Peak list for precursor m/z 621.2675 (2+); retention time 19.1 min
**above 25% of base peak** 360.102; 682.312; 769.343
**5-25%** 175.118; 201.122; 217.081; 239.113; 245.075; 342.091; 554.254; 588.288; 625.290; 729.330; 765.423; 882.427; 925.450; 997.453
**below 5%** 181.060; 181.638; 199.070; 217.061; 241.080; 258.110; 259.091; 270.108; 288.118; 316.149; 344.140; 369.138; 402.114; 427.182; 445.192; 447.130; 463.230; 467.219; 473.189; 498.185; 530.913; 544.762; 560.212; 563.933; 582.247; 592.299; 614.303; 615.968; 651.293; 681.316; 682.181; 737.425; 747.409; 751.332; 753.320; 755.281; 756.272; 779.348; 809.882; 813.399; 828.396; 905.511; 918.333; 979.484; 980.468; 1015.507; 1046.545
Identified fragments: {"y1 +R": 175.118, "y3 +YE": 467.219, "y4 +S": 554.254, "y5 +A": 625.290, "y6 +G": 682.312, "y7 +S": 769.343, "y8 +I": 882.427, "y9 +D": 997.453, "b2 +DE": 245.075, "b3 +D": 360.102, "b4 +I": 473.189, "b5 +S": 560.212, "y7-H2O": 751.332, "b3-H2O": 342.091, "a2": 217.081, "a4": 445.192, "IS internal": 201.122, "DIS internal": 316.149}
Interpretation: DEDISGASYER
Confidence: 99%
Precursor error: -0.3 ppm
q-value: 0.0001
Protein's organism: Saccharomyces cerevisiae
Neutral mass: 1240.520 Da

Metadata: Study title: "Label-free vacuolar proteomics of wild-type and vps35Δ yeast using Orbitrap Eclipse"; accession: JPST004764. The sample is from Saccharomyces cerevisiae. The sample: strain: BY4741; material: isolated vacuoles; genotype: vps35 deletion; time: stationary phase. Digestion: trypsin. Precursors were fragmented using HCD; instrument: Orbitrap Eclipse.